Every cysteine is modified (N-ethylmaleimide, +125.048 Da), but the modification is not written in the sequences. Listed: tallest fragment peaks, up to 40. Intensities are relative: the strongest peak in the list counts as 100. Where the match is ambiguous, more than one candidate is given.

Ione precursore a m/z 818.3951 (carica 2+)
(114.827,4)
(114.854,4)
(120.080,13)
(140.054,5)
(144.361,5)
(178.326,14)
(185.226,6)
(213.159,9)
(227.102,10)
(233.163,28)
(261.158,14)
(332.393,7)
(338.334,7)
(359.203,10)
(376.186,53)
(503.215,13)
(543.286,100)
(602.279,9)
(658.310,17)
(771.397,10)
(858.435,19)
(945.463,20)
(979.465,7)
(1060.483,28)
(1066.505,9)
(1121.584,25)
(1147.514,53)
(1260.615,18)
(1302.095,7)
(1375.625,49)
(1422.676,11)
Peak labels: 359.203 is y3, 543.286 is y5, 658.310 is y6, 771.397 is y7, 858.435 is y8, 945.463 is y9, 1060.483 is y10, 1147.514 is y11, 1260.615 is y12, 1375.625 is y13, 261.158 is b2, 376.186 is b3, 233.163 is a2, 120.080 is Imm-F
Possible sequences:
1. IFDLSDSSLDPSPSR 99%
Modified residues: none | Calculated monoisotopic mass: 1634.7788 Da | Precursor mass error: -1.9 ppm | Intensity explained: 74% | Precursor neutral mass: 1634.776 Da | Stretches of unproven order: I1-F2, P11-S12, P13-R15

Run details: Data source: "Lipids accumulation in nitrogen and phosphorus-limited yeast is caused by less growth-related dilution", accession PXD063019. Species listed for the study: Yarrowia lipolytica and Rhodotorula toruloides. Sample conditions: strain: IFO0880; material: cells; method: label-free data-dependent acquisition, Orbitrap Fusion Lumos. Digestion was done with trypsin. How were the ions fragmented? By HCD.